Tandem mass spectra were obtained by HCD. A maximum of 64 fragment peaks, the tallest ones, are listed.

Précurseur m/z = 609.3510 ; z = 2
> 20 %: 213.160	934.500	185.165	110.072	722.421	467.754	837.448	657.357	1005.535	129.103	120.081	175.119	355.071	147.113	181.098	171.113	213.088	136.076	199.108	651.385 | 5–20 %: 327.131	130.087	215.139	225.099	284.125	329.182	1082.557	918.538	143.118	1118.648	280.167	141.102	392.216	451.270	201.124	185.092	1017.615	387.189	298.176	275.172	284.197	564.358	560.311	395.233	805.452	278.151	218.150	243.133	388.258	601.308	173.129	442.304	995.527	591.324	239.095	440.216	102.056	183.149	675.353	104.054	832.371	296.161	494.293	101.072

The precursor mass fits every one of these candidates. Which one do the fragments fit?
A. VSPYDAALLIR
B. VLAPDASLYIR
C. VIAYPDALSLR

Best fit: B
Matching b and y ions: 1 for A, 10 for B and 6 for C.

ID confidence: secure
Explained peaks: 136.076 imm(Y) | 173.129 internal-SL-CO | 175.119 y1 | 185.092 internal-PD-CO | 185.165 a2 | 201.124 internal-SL | 213.088 internal-PD | 213.160 b2 | 284.125 internal-APD | 284.197 b3 | 387.189 internal-DASL | 451.270 y3 | 467.754 y8++ | 651.385 y5 | 722.421 y6 | 837.448 y7 | 934.500 y8 | 1005.535 y9